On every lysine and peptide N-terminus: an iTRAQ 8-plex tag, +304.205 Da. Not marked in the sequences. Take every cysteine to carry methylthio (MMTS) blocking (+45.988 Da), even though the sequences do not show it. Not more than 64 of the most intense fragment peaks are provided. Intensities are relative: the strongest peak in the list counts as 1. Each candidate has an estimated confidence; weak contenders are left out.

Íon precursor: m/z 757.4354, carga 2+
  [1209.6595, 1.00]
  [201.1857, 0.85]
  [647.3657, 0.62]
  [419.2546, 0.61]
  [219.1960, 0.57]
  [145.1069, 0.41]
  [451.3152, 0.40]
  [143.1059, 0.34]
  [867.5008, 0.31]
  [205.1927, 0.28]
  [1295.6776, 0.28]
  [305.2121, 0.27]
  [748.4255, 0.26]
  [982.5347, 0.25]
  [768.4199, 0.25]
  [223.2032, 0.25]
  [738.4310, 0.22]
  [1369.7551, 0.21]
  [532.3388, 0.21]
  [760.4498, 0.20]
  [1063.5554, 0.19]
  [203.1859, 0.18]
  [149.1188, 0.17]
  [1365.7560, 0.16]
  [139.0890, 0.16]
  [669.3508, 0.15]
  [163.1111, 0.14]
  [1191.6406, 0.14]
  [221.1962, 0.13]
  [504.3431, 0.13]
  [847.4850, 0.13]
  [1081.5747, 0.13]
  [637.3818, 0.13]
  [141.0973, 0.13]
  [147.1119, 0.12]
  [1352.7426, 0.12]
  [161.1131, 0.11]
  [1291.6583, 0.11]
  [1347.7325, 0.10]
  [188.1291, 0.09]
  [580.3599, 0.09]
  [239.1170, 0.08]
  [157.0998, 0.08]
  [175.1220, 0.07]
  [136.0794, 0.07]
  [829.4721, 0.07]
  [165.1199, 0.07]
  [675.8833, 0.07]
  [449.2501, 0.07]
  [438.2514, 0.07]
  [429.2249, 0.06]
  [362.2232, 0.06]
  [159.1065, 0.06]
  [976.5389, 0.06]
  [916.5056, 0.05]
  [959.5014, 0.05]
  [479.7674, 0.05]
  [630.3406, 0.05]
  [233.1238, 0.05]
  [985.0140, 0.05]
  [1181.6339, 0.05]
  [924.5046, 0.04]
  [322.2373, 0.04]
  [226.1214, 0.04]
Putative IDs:
  NLDLSSEK: very strong, 99%
Modifications: only the fixed ones; Chemical formula: C51[13C]14H112N16[15N]2O22; Monoisotopic mass: 1512.8609 Da; Error: -3.1 ppm; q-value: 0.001
Fragment assignments: 305.2121 (tag ion); 419.2546 (b(1)); 451.3152 (y(1)); 504.3431 (a(2)); 532.3388 (b(2)); 580.3599 (y(2)); 630.3406 (b(3)-NH3); 647.3657 (b(3)); 748.4255 (precursor-H2O++); 760.4498 (b(4)); 829.4721 (b(5)-H2O); 847.4850 (b(5)); 867.5008 (y(5)); 916.5056 (b(6)-H2O); 982.5347 (y(6)); 1063.5554 (b(7))
Probably mixed in: GSYGVVGSAVDTHTGEK (3+), giving 637.3818 (y(3)); 669.3508 (b(4)); 738.4310 (y(4)); 768.4199 (b(5)); 924.5046 (b(7)); 976.5389 (y(6))

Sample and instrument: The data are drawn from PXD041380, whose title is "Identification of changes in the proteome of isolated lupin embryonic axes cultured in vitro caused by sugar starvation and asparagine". The study's record names Lupinus albus and Lupinus mutabilis. The study asks how sugar starvation and asparagine feeding change the proteome of lupin embryonic axes, with a focus on lipid breakdown, peroxisomes and autophagy. Embryonic axes of white lupin and Andean lupin were isolated from imbibed seeds and cultured for 96 h in the dark on Heller medium with or without 60 mM sucrose, each with or without 35 mM asparagine. Proteins were compared by multiplexed iTRAQ labelling in three independent experiments. Conditions of this sample: material: embryonic axes; time: 96 h in vitro culture; medium: Heller medium. Protease used: trypsin. The instrument was Q Exactive.